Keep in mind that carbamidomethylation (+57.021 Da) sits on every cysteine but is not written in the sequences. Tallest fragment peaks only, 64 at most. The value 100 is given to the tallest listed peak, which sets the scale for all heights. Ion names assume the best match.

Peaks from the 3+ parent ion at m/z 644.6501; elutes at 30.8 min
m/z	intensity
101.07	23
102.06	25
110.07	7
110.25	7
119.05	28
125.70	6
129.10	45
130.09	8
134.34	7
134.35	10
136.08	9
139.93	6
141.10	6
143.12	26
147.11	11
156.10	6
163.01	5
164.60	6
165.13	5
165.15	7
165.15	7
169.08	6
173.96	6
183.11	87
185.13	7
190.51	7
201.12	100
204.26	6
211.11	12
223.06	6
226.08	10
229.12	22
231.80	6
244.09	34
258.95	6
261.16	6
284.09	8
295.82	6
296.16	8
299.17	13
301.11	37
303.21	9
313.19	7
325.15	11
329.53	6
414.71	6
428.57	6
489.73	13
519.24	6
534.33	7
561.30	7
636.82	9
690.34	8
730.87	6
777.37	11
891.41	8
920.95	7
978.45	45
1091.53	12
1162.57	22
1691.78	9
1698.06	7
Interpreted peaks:
y1 +K: 147.11
y2 +R: 303.21
y4 +EE: 561.30
y5 +E: 690.34
y6 +S: 777.37
y7 +N: 891.41
y8 +S: 978.45
y8^2: 489.73
y9 +L: 1091.53
y10 +A: 1162.57
y13^2 +GIQ: 730.87
b2 +EV: 229.12
y1-H2O: 129.10
y1-NH3: 130.09
y11-H2O^2: 636.82
b2-H2O: 211.11
b3-H2O: 325.15
a1: 102.06
a2: 201.12
int(GIQ): 299.17
int(NEG): 301.11
int(IQA): 313.19
imm(Q): 101.07
Best match: EVNEGIQALSNSEEERK
Confidence in the match: confident
Monoisotopic mass: 1930.9232 Da | Precursor error: +2.7 ppm | Explained intensity: 53% | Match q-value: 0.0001 | Precursor neutral mass: 1930.928 Da

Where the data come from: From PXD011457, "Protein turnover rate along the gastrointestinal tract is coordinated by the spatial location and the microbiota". This sample is of Mus musculus origin. Sample conditions: fraction: SAX fraction pH 3. Digest: trypsin. Ions fragmented via HCD.